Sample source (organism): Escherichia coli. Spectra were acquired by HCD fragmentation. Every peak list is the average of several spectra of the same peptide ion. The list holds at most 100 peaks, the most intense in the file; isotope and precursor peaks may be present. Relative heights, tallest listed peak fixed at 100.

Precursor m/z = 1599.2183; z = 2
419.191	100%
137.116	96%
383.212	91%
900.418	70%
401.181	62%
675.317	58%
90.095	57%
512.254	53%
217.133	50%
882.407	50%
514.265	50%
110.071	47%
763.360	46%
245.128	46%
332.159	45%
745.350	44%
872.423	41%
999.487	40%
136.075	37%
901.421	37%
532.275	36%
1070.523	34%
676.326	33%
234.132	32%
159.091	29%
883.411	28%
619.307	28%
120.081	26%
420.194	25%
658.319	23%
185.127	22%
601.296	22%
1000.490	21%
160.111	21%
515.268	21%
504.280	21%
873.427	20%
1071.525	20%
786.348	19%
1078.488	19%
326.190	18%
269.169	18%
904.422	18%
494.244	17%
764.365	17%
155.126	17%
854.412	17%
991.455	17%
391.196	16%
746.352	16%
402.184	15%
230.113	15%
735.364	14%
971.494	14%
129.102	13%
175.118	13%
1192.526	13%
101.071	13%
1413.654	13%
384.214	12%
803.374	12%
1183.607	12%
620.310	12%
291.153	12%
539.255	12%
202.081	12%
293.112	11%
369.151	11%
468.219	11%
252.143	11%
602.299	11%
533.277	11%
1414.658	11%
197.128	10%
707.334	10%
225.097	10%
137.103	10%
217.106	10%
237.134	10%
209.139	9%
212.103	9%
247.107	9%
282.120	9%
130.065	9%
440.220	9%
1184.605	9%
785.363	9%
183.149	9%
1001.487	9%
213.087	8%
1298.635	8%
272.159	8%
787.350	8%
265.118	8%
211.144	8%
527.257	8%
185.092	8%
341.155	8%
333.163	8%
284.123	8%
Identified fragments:
b21-NH3++	1078.488
imm. Q	101.071
imm. H	110.071
imm. F	120.081
imm. Y	136.075
imm. W	159.091
Matches:
1) FGSSISGSH[Acetyl]VAIDDIEGAWNSSTQYEGGNK[Acetyl]	about even